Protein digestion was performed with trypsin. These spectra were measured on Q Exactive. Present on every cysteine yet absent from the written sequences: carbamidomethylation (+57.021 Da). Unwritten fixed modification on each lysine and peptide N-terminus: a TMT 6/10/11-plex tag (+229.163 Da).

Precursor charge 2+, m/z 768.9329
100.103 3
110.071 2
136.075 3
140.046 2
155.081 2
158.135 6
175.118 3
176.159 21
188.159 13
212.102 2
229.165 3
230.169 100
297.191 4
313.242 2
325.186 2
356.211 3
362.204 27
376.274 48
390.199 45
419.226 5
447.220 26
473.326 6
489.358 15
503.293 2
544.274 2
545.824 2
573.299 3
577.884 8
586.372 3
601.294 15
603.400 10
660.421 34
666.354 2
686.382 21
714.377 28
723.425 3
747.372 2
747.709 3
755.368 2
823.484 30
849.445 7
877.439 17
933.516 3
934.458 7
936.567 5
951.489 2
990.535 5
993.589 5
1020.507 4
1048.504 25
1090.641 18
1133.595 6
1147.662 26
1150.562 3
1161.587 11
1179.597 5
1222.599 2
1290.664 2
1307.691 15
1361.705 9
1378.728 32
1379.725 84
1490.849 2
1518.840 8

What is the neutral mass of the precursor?
It is 1535.851 Da, since (m/z − 1.00728) × 2 gives that value.

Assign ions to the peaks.
376.27  y1
489.36  y2
603.40  y3
660.42  y4
823.48  y5
936.57  y6
993.59  y7
1090.64  y8
545.82  y8++
1147.66  y9
390.20  b1
447.22  b2
544.27  b3
601.29  b4
714.38  b5
877.44  b6
934.46  b7
1048.50  b8
1161.59  b9
586.37  y3-NH3
362.20  a1
419.23  a2
573.30  a4
686.38  a5
849.45  a6
1020.51  a8
1133.60  a9
155.08  internal GP
212.10  internal GPG
325.19  internal GPGL
136.08  imm(Y)
230.17  tag ion

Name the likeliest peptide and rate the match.
CGPGLYGNIK (confidence 99%)

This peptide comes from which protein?
Uncharacterized protein (NEMVEDRAFT_v1g217833, A7SUV6), residues 69 to 78.

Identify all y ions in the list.
y1, y2, y3, y4, y5, y6, y7, y8 and y9.